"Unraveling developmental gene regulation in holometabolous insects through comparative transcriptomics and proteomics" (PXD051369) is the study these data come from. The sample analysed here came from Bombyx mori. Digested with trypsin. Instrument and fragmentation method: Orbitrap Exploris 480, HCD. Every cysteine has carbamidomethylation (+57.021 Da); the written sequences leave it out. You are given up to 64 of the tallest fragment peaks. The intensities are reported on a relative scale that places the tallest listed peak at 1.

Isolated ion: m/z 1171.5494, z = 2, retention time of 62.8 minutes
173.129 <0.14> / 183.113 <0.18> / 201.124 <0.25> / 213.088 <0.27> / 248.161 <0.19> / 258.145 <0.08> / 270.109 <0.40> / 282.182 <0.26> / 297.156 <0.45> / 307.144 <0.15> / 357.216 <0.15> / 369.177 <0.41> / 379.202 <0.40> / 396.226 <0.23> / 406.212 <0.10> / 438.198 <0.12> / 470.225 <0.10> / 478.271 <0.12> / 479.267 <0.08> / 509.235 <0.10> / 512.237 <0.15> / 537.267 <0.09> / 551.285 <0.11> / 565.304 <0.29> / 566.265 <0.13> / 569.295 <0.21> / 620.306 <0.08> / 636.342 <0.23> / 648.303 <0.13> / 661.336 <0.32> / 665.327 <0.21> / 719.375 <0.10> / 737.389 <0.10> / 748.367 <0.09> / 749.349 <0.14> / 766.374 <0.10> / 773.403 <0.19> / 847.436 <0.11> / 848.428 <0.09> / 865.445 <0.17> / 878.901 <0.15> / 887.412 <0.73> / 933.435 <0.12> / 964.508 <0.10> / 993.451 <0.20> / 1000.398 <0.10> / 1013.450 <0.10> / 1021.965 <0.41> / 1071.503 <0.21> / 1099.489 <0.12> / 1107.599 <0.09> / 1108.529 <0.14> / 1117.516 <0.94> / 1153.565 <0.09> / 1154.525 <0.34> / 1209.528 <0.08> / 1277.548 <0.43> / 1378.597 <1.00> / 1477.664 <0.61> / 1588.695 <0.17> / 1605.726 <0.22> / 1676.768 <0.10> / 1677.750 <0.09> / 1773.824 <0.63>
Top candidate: VTVGPDPAQVTCPSCHASVMTK (99%)
Modifications: only the fixed ones
Chemical formula: C97H160N28O33S3
Bond coverage: 17 of 21
Neutral mass: 2341.084 Da
Order not fixed by the main ion series: V1-T2, P5-D6, P13-S14, T21-K22
Labelled peaks: {"173.129": "a2", "183.113": "b2-H2O", "201.124": "b2", "213.088": "PD internal", "248.161": "y2", "258.145": "TVG internal", "270.109": "GPD internal", "282.182": "b3-H2O", "297.156": "PAQ internal", "357.216": "b4", "369.177": "VGPD internal", "379.202": "y3", "396.226": "PAQV internal", "478.271": "y4", "509.235": "PDPAQ internal", "551.285": "b6-H2O", "565.304": "y5", "569.295": "b6", "636.342": "y6", "719.375": "b8-H2O", "737.389": "b8", "773.403": "y7", "847.436": "b9-H2O", "865.445": "b9", "878.901": "y16-NH3 2+", "887.412": "y16 2+", "933.435": "y8", "964.508": "b10", "993.451": "y18 2+", "1013.450": "y19-NH3 2+", "1021.965": "y19 2+", "1071.503": "y20 2+", "1117.516": "y10", "1277.548": "y11", "1378.597": "y12", "1477.664": "y13", "1588.695": "y14-NH3", "1605.726": "y14", "1676.768": "y15", "1773.824": "y16"}